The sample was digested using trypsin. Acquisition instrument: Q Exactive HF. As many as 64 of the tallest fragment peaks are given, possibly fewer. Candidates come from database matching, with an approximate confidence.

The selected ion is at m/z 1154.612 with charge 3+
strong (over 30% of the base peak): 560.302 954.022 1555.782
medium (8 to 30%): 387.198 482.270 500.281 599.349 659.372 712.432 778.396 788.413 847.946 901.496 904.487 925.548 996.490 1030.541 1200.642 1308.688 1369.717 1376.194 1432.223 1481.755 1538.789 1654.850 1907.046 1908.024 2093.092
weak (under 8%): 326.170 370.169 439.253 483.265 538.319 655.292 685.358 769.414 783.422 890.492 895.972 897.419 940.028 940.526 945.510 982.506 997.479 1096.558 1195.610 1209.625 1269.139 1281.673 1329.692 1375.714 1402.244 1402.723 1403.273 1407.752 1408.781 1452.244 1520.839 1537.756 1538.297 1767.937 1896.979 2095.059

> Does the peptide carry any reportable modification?
No, none to report.

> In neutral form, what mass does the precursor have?
It comes to 3460.814 Da, via (m/z − 1.00728) × 3.

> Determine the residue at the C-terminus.
Residue: lysine (K).

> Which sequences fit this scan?
SGNKLVLNVGYSHPVEIVPEEGIEIEVPSQTK
Estimated probability: 99%
Could also be: none in contention

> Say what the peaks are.
internal PVE = 326.17, b(4)-NH3 = 370.17, b(4) = 387.20, internal PVEI = 439.25, b(5)-H2O = 482.27, b(5) = 500.28, internal PVEIV = 538.32, y(5) = 560.30, b(6) = 599.35, internal PEEGIE = 655.29, y(6) = 659.37, b(13)^2 = 685.36, b(7) = 712.43, y(14)^2 = 778.40, b(15)^2 = 783.42, y(7) = 788.41, b(16)^2 = 847.95, b(17)-NH3^2 = 895.97, y(8) = 901.50, b(17)^2 = 904.49, b(9) = 925.55, b(18)-NH3^2 = 945.51, b(18)^2 = 954.02, y(9) = 1030.54, y(11) = 1200.64, y(23)^2 = 1269.14, y(12) = 1329.69, b(13) = 1369.72, y(26)^2 = 1432.22, y(27)^2 = 1481.76, y(14)-H2O = 1537.76, y(28)^2 = 1538.30, y(28)^2 isotope = 1538.79, y(14) = 1555.78, y(15) = 1654.85, y(16) = 1767.94, y(17) = 1896.98, b(18) = 1907.05, y(19) = 2093.09

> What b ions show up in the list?
b4, b5, b6, b7, b9, b13, b15, b16, b17 and b18.